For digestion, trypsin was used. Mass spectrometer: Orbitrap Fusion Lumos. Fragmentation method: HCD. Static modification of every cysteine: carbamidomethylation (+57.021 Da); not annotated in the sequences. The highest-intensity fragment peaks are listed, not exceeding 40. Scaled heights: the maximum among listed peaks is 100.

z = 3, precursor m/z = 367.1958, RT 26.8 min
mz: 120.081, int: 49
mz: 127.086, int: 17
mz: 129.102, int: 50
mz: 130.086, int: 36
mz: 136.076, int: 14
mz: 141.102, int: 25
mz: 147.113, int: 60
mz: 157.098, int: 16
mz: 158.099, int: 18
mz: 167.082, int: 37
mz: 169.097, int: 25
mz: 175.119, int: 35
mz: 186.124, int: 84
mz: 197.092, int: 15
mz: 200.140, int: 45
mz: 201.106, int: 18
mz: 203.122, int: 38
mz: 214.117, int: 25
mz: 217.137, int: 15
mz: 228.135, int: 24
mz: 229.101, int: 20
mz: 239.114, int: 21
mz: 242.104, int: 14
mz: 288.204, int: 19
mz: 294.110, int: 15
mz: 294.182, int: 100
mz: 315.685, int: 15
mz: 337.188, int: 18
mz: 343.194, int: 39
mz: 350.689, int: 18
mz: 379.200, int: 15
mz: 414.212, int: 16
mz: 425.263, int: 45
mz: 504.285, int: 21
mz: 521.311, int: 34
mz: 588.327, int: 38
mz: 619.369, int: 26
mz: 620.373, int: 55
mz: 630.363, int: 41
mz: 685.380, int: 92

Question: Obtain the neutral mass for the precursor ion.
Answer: 1098.566 Da, from (m/z − 1.00728) × 3.

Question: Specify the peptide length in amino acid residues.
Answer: 9 amino acid residues.

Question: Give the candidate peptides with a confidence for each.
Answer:
* SPMVPYHIR (very strong, 99%)

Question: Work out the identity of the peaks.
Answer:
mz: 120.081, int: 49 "?"
mz: 127.086, int: 17 "?"
mz: 129.102, int: 50 "?"
mz: 130.086, int: 36 "?"
mz: 136.076, int: 14 "Y immonium"
mz: 141.102, int: 25 "?"
mz: 147.113, int: 60 "?"
mz: 157.098, int: 16 "a2"
mz: 158.099, int: 18 "?"
mz: 167.082, int: 37 "b2-H2O"
mz: 169.097, int: 25 "?"
mz: 175.119, int: 35 "y1"
mz: 186.124, int: 84 "?"
mz: 197.092, int: 15 "?"
mz: 200.140, int: 45 "?"
mz: 201.106, int: 18 "?"
mz: 203.122, int: 38 "?"
mz: 214.117, int: 25 "?"
mz: 217.137, int: 15 "?"
mz: 228.135, int: 24 "?"
mz: 229.101, int: 20 "?"
mz: 239.114, int: 21 "?"
mz: 242.104, int: 14 "?"
mz: 288.204, int: 19 "y2"
mz: 294.110, int: 15 "?"
mz: 294.182, int: 100 "?"
mz: 315.685, int: 15 "?"
mz: 337.188, int: 18 "?"
mz: 343.194, int: 39 "y5²⁺"
mz: 350.689, int: 18 "?"
mz: 379.200, int: 15 "?"
mz: 414.212, int: 16 "int(YHI)"
mz: 425.263, int: 45 "y3"
mz: 504.285, int: 21 "?"
mz: 521.311, int: 34 "?"
mz: 588.327, int: 38 "y4"
mz: 619.369, int: 26 "?"
mz: 620.373, int: 55 "?"
mz: 630.363, int: 41 "?"
mz: 685.380, int: 92 "y5"

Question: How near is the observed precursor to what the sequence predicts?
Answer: The calculated value is m/z 367.1954, and the resulting error is +1.0 ppm.

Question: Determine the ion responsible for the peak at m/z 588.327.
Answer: m/z 588.327: y4, the last 4 residues (YHIR), charge 1+.